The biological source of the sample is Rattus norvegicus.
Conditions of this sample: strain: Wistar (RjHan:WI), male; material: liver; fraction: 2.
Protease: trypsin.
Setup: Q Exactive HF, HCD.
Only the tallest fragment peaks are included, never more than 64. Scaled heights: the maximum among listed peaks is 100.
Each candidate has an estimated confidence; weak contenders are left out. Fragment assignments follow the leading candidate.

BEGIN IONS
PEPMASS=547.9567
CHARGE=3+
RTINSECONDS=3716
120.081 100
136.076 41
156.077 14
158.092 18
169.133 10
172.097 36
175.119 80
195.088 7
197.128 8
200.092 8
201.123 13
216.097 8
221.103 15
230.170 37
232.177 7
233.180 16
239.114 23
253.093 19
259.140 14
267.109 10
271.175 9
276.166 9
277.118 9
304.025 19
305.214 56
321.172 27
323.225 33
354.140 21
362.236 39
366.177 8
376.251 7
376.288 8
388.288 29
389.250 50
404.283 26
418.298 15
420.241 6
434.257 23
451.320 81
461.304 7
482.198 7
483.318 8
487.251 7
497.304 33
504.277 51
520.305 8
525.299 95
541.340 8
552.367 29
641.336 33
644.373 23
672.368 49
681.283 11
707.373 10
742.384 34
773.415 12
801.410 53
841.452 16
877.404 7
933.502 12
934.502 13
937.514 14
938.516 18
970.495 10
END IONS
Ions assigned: 175.119 [y(1) +R], 276.166 [y(2) +T], 389.250 [y(3) +I], 504.277 [y(4) +D], 641.336 [y(5) +H], 321.172 [y(5)++], 742.384 [y(6) +T], 841.452 [y(7) +V], 970.495 [y(8) +E], 362.236 [b(1) +(+304.21)-G], 525.299 [b(2) +Y], 672.368 [b(3) +F], 801.410 [b(4) +E], 158.092 [y(1)-NH3], 259.140 [y(2)-NH3], 487.251 [y(4)-NH3], 497.304 [a(2)], 644.373 [a(3)], 773.415 [a(4)], 201.123 [int VT], 221.103 [int TH-H2O], 239.114 [int TH], 253.093 [int HD], 277.118 [int FE], 354.140 [int THD], 366.177 [int HDI], 120.081 [imm(F)], 136.076 [imm(Y)], 305.214 [tag ion]
Assignment: (+304.21)-GYFEVTHDITR [high]
Modified residues: a TMTpro tag on the N-terminus
Chemical formula: C68[13C]7H113N17[15N]2O22
Monoisotopic mass: 1640.8483 Da
Explained intensity: 63%
Termini: one end was not made by the enzyme
Order not shown by the fragments: none